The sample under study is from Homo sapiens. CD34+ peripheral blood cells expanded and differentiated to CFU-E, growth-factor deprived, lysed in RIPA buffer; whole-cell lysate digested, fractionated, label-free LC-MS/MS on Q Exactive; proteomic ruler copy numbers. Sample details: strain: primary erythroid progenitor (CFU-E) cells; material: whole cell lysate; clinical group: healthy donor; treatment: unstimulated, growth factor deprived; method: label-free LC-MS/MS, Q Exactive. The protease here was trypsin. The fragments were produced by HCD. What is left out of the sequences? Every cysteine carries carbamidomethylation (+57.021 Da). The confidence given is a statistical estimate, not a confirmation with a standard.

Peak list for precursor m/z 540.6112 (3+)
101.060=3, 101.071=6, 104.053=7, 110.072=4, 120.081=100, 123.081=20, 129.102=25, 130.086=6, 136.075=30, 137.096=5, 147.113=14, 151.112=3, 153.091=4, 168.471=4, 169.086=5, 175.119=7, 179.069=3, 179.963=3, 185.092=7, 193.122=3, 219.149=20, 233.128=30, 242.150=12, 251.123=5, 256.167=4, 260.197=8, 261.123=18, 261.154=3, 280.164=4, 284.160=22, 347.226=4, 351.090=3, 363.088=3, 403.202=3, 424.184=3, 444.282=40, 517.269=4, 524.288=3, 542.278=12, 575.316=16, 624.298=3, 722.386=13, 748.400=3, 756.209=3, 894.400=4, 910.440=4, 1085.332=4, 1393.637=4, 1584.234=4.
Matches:
1) FVPYYDLFMPSLK [favoured, 70%]
2) FVPYYDIFMPSLK [outside chance, 25%]
Leucine and isoleucine cannot be told apart here.
Peak labels under the best match: y1 +K (147.113), y2 +L (260.197), y3 +S (347.226), y4 +P (444.282), y5 +M (575.316), y6 +F (722.386), y1-H2O (129.102), y1-NH3 (130.086), a2 (219.149), PS internal (185.092), PY-CO internal (233.128), PY internal (261.123), PYY internal (424.184), imm(M) (104.053), imm(F) (120.081), imm(Y) (136.075)